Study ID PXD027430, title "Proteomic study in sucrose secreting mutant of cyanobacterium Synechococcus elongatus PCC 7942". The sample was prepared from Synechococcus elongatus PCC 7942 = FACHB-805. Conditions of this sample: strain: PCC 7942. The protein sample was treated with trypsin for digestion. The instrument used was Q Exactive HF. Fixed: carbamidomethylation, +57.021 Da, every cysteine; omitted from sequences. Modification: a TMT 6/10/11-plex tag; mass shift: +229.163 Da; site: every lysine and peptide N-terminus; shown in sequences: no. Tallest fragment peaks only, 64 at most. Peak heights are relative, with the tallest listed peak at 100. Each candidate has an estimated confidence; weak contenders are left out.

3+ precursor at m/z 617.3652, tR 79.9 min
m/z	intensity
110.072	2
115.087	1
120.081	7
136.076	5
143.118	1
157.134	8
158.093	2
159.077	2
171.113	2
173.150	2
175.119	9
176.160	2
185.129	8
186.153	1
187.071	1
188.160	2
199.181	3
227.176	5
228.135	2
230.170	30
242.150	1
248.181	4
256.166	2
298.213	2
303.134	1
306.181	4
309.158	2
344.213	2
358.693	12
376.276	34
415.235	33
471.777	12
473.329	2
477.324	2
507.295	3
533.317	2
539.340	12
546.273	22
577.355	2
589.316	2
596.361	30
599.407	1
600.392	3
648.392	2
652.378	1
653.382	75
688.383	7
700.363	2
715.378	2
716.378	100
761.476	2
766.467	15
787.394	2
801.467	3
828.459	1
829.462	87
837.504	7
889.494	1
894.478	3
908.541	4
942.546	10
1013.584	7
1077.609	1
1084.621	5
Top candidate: NSDAVLLAAIGGYK (99%)
PTMs: only the fixed ones
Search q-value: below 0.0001
Protein match: 3-isopropylmalate dehydrogenase (leuB, Q31N34)
Location: 67-80
Observed mass: 1849.074 Da
Peaks accounted for: {"136.076": "Imm-Y", "143.118": "internal-AV-CO", "157.134": "internal-LA-CO", "159.077": "internal-DA-CO", "171.113": "internal-AV", "185.129": "internal-LA", "187.071": "internal-DA", "199.181": "internal-LL-CO", "227.176": "internal-LL", "228.135": "internal-IGG", "230.170": "intact tag", "242.150": "internal-AIG", "256.166": "internal-LAA", "298.213": "internal-LLA", "344.213": "b1", "376.276": "y1", "539.340": "y2", "546.273": "b3", "596.361": "y3", "653.382": "y4", "688.383": "a5", "716.378": "b5", "766.467": "y5", "801.467": "a6", "829.462": "b6", "837.504": "y6", "908.541": "y7", "942.546": "b7", "1013.584": "b8", "1084.621": "b9"}